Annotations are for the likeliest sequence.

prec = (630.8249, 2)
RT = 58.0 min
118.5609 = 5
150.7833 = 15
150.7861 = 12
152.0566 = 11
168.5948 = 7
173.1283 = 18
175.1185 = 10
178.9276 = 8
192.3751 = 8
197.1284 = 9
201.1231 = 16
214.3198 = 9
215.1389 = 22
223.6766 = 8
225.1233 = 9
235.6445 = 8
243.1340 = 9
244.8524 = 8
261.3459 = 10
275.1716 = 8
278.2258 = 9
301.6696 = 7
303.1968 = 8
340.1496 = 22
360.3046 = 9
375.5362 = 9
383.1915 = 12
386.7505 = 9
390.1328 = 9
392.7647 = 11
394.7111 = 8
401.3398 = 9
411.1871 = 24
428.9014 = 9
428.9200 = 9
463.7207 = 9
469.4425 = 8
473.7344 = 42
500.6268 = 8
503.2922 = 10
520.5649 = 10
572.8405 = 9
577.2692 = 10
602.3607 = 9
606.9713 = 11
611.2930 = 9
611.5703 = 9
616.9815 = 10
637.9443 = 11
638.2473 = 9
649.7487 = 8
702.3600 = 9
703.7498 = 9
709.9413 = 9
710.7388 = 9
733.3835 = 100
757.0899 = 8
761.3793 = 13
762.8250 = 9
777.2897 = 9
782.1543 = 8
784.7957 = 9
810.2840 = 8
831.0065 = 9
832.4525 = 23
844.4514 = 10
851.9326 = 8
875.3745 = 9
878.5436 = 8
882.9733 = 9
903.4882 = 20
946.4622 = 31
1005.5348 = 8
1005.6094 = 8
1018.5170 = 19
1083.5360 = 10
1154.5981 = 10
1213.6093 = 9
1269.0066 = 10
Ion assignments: y1 +R 175.1185, y4 +SQL 503.2922, y6 +TE 733.3835, y7 +V 832.4525, y8 +A 903.4882, y9 +D 1018.5170, b2 +EL 243.1340, b2-H2O 225.1233, b3-H2O 340.1496, b4-H2O 411.1871, a2 215.1389
Sequences that fit:
1. ELDAVTESQLR (99%)
Modifications: none | Chemical formula: C52H89N15O21 | Mass error: -0.4 ppm | Intensity explained: 28% | Backbone bonds with an ion: 6 of 10 | Precursor neutral mass: 1259.635 Da | Order not fixed by the main ion series: E1-L2, T6-E7, S8-L10

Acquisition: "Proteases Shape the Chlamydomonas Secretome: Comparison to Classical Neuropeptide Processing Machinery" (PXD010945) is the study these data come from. Sample from Chlamydomonas reinhardtii. Conditions of this sample: material: soluble secretome of mating gametes; extract: SDS-PAGE gel slice, tryptic digest. Digestion was done with trypsin. Analysis was carried out on Orbitrap Fusion.